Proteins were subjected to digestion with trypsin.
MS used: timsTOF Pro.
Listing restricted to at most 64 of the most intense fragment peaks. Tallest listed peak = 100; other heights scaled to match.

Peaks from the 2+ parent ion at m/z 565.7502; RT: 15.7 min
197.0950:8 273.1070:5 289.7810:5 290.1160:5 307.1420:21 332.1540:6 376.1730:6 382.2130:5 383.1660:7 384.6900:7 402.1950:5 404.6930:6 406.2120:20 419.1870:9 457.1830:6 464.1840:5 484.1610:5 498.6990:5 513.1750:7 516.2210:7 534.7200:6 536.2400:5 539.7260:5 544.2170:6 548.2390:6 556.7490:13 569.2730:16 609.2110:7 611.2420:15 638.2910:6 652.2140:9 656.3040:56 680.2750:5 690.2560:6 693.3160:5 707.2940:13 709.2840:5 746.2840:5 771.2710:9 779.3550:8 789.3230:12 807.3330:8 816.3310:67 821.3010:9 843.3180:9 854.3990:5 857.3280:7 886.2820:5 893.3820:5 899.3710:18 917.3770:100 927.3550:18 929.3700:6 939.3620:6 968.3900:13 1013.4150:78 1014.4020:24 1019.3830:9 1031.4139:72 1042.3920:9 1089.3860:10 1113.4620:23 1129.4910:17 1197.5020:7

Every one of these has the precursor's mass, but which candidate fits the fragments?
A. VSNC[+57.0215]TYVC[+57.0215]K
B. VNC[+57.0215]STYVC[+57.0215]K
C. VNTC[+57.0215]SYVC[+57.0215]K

Answer: C (VNTC[+57.0215]SYVC[+57.0215]K).

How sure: 99%
Fragment ions: 197.0950 (b2-NH3), 290.1160 (y2-NH3), 307.1420 (y2), 406.2120 (y3), 457.1830 (b4-H2O), 516.2210 (y8 2+), 544.2170 (b5-H2O), 556.7490 (prec-H2O 2+), 569.2730 (y4), 638.2910 (y5-H2O), 656.3040 (y5), 707.2940 (b6-H2O), 807.3330 (b7-NH3), 816.3310 (y6), 899.3710 (y7-H2O), 917.3770 (y7), 1013.4150 (y8-H2O), 1014.4020 (y8-NH3), 1031.4139 (y8)